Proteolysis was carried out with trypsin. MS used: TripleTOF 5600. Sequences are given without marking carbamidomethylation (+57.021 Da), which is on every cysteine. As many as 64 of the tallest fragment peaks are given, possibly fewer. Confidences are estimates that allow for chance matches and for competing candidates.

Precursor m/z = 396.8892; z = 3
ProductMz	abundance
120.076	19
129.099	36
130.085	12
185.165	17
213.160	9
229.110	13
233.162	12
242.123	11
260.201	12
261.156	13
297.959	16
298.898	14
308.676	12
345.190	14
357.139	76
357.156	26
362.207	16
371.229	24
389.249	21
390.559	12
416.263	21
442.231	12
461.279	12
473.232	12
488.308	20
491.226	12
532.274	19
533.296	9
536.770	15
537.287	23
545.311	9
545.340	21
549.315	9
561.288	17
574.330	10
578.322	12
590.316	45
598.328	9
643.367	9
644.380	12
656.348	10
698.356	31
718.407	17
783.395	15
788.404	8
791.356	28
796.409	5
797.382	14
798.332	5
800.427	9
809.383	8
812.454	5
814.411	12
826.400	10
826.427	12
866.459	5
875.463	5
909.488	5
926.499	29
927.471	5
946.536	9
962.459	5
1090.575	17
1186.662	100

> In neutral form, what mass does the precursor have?
The m/z less the proton mass (1.00728), all multiplied by 3, is 1187.646 Da.

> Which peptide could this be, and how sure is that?
- IVTSDQGVELK	confident, 99%

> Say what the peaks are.
y2: 260.201
y3: 389.249
y4: 488.308
y5: 545.340
y7: 788.404
y8: 875.463
b2: 213.160
b8: 800.427
y1-NH3: 130.085
y3-H2O: 371.229
b8-NH3: 783.395
a2: 185.165

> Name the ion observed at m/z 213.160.
m/z 213.160 = b2; the first 2 residues (IV), charge 1+.